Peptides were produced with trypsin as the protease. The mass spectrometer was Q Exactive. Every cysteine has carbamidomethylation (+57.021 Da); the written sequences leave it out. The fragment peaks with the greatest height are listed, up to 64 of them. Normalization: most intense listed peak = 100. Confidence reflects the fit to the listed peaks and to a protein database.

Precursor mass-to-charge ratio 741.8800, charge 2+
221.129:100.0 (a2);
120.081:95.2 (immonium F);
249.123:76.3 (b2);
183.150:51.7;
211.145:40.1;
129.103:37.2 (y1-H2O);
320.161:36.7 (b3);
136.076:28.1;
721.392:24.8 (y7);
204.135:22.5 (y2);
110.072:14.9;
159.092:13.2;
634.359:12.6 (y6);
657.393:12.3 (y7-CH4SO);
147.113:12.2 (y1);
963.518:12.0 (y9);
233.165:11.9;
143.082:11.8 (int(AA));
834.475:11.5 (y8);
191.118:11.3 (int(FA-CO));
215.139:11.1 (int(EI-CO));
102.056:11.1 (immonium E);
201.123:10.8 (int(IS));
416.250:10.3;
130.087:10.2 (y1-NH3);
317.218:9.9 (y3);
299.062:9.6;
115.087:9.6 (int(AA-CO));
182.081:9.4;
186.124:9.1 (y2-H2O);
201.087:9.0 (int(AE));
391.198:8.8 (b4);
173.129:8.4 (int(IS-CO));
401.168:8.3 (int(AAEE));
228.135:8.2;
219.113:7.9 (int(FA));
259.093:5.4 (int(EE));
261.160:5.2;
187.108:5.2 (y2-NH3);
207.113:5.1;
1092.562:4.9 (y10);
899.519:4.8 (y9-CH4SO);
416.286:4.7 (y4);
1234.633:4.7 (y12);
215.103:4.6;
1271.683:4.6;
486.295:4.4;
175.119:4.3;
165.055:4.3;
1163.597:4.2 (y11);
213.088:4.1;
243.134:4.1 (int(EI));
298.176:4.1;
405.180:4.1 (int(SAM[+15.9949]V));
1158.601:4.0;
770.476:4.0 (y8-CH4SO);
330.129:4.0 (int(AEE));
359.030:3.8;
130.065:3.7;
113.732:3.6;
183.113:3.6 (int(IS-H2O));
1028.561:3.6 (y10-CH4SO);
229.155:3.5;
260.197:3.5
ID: TFAAEEISAM[+15.9949]VLGK (99%)
Modified residues: oxidation on M10
Formula: C65H107N15O22S
Neutral mass: 1481.745 Da